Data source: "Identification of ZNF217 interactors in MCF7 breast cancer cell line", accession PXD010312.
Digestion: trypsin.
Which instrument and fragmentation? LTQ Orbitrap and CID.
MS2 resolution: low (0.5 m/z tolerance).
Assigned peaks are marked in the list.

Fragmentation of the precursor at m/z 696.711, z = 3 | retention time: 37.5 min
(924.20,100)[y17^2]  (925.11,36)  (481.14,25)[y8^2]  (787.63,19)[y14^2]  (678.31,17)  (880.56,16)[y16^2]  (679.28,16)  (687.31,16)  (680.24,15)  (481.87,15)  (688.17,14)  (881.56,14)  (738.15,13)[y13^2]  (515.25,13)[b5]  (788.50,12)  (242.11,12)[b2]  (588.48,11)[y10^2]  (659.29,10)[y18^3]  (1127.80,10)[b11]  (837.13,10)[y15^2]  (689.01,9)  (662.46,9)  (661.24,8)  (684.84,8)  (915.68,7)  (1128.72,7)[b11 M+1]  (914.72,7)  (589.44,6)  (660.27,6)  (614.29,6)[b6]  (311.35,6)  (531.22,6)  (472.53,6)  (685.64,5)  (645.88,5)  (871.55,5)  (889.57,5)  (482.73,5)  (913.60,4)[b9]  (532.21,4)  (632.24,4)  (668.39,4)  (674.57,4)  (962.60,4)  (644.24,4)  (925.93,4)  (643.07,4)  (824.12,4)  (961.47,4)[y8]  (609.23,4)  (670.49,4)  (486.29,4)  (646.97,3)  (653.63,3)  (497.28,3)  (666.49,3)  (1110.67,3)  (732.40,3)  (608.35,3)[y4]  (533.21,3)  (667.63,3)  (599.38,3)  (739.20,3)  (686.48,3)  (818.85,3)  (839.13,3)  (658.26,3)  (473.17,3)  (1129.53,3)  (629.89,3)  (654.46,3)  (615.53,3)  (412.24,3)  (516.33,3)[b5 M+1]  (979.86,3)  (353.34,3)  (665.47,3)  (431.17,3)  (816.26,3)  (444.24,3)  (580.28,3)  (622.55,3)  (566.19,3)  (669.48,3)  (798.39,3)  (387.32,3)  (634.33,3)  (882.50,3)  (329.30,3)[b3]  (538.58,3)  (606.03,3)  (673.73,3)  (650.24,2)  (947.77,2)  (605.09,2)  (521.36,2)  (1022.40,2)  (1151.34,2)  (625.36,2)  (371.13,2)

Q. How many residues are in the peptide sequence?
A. A total of 19 residues.

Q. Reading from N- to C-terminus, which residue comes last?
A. Residue: arginine (R).

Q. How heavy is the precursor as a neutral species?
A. Evaluating 3 × (m/z − 1.00728) gives 2087.111 Da.

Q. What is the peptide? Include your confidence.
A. LKSSVVALDVDQPGANYRR
ID confidence: 99%
Other candidates: none found